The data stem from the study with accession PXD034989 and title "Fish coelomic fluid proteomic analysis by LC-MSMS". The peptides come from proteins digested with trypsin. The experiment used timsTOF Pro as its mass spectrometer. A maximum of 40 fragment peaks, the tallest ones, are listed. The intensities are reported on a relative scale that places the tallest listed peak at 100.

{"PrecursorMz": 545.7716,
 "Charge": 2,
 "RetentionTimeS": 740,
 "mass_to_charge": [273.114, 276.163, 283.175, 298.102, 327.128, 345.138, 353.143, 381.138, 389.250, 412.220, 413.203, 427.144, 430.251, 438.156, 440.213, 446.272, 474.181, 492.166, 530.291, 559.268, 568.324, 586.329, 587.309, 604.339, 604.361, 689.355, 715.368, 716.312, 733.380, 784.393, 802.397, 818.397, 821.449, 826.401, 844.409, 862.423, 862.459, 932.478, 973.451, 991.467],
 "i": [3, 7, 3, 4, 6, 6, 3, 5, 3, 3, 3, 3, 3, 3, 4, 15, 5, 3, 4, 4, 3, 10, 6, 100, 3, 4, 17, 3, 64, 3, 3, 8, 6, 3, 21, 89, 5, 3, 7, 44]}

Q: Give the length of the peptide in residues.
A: Residue count: 10.

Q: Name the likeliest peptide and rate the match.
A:
1. VEEEGTGITR [0.99]

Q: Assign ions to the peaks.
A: y_2 +TR (276.16); y_3 +I (389.25); y_4 +G (446.27); y_6 +GT (604.34); y_7 +E (733.38); y_8 +E (862.42); y_9 +E (991.47); y_5-NH3 (530.29); y_6-H2O (586.33); y_6-NH3 (587.31); y_7-H2O (715.37); y_8-H2O (844.41); y_9-H2O (973.45); int(EGTG) (345.14)

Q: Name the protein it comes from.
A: Alpha-2-macroglobulin-like (LOC118936592, A0A8C7WD40, Oncorhynchus mykiss), residues 335 to 344 (other genes whose proteins hold it: 3).